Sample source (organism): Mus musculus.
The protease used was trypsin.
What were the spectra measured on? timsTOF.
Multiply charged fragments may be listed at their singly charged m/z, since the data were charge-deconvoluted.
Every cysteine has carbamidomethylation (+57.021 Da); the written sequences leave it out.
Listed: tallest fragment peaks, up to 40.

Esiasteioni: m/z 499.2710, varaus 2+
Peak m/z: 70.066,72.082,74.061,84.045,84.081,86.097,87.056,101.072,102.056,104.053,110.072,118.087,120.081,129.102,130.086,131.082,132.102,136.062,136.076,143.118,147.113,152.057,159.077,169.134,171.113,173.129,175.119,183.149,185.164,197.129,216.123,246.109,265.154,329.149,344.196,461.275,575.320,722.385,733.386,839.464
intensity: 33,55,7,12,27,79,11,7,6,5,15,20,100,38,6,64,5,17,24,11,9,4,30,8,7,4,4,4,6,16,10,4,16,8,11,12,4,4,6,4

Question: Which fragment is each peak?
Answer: 120.08 [Imm-F], 131.08 [a2], 72.08 [Imm-V], 70.07 [Imm-P], 159.08 [b2], 84.08 [Imm-K-NH3], 136.08 [Imm-Y], 118.09 [y1], 197.13 [int PV], 265.15 [y2], 461.28 [y4], 344.20 [int PVF], 169.13 [int PV-CO], 733.39 [b7], 839.46 [y7], 246.11 [b3]

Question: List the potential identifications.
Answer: SASYKPVFV (prob. 98%)

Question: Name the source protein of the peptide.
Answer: Staphylococcal nuclease domain-containing protein 1 (Snd1, Q78PY7), residues 679 to 687.

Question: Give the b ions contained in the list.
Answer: b2, b3 and b7.

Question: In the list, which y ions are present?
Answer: y1, y2, y4 and y7.